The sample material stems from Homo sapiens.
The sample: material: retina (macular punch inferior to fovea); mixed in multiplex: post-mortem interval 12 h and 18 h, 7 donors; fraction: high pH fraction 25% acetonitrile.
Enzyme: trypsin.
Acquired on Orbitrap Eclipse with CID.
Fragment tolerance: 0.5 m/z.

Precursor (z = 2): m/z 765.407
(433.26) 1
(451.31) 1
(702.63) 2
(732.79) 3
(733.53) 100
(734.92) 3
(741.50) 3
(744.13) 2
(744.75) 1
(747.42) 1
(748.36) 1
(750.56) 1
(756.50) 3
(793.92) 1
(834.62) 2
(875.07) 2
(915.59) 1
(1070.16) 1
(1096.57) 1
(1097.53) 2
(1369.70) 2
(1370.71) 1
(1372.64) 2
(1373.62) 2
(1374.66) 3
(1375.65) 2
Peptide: [+304.2071]-GFTM[+15.9949]QQAASLR
Conf.: tentative, 60%
Lower-ranked matches: another sequence or form [tentative, 40%]
Matched peaks: -